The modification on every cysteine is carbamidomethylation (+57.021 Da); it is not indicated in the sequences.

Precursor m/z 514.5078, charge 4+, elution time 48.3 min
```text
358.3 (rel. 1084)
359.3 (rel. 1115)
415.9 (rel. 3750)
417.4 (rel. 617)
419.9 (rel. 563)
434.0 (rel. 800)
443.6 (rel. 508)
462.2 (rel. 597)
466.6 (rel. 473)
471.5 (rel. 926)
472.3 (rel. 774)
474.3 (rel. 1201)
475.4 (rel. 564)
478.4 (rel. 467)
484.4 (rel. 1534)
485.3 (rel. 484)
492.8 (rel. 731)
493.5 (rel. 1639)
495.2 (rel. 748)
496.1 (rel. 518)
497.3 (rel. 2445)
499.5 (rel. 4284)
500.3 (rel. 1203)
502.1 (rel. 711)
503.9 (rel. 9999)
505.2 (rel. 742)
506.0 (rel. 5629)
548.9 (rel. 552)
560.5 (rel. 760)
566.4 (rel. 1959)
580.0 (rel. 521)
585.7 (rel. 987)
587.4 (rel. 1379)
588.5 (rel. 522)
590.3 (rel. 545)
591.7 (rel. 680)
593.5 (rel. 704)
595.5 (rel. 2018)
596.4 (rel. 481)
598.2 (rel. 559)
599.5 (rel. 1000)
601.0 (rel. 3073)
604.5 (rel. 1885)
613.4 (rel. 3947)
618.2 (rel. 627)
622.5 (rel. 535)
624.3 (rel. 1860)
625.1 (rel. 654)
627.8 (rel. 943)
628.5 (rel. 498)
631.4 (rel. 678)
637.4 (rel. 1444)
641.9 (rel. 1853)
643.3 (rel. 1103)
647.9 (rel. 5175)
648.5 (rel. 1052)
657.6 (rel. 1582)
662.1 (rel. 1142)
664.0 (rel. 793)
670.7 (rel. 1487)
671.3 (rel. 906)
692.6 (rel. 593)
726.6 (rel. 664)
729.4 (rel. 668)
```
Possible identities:
#1 (+43.01)-AADRNTGHTEEDKLDVLK 50%
Measured neutral mass: 2054.002 Da
Interpreted peaks:
- 647.9: y17 3+
- 613.4: b11 2+
- 415.9: y7 2+
- 595.5: y10 2+
- 484.4: b9 2+
- 670.7: b12 2+
- 587.4: y5
- 474.3: y4
- 359.3: y3
- 434.0: b8 2+
- 729.4: b7
- 588.5: y5 13C

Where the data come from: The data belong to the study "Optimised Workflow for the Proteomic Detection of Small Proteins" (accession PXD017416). Source organism: Bacillus subtilis subsp. subtilis str. 168. The sample: strain: 168 trp+; material: cells; extract: Lys-C digest; method: LTQ Orbitrap Elite, CID. Fragmentation mode: CID. Low-resolution MS/MS; allow 0.5 m/z on fragment masses.